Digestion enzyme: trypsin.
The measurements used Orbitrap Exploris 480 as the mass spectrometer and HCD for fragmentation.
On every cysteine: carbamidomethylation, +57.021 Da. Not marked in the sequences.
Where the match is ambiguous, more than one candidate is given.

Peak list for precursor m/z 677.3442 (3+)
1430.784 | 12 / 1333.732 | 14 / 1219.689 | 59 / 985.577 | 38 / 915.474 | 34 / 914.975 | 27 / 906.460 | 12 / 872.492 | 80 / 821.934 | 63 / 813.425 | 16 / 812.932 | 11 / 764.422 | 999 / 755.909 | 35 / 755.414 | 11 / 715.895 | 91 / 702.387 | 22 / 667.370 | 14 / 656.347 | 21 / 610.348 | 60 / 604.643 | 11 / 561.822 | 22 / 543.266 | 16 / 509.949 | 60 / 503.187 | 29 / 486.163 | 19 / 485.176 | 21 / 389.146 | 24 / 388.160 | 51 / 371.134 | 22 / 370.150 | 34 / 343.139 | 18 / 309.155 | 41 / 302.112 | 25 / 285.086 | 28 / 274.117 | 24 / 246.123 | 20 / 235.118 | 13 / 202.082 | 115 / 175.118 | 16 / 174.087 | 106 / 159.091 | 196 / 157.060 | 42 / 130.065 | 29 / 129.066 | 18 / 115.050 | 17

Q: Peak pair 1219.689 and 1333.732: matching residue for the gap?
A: The difference is 114.043, which corresponds to asparagine (N), residue mass 114.043.

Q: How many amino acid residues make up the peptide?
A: It has 18 residues.

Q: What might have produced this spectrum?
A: NSWDPPNPHIGINVNSIR [confident]

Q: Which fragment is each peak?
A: 764.42: y14++, 159.09: immonium W, 202.08: b2+, 174.09: a2+, 715.90: y13++, 872.49: y8+, 821.93: y15++, 610.35: y11++, 1219.69: y11+, 388.16: b3+, 309.16: int(PPN), 985.58: y9+, 755.91: y14-NH3++, 915.47: y16++ isotope, 370.15: b3-H2O+, 503.19: b4+, 914.98: y16++, 302.11: int(WD), 389.15: int(SWD), 274.12: int(SW), 561.82: y10++, 371.13: b3-NH3+, 702.39: y6+, 485.18: b4-H2O+, 656.35: int(PPNPHI), 246.12: int(SW-CO), 486.16: b4-NH3+, 175.12: y1+, 813.43: y15-NH3++, 543.27: int(PPNPH), 667.37: y12++, 1333.73: y12+, 235.12: int(PH), 906.46: y16-NH3++, 1430.78: y13+, 755.41: y14-H2O++, 812.93: y15-H2O++

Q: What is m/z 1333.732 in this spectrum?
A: m/z 1333.732, ion y12+, the last 12 residues (NPHIGINVNSIR), charge 1+.

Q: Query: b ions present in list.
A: b2, b3 and b4.

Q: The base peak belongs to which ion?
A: Identity of m/z 764.422: y14++ - the last 14 residues (PPNPHIGINVNSIR), charge 2+.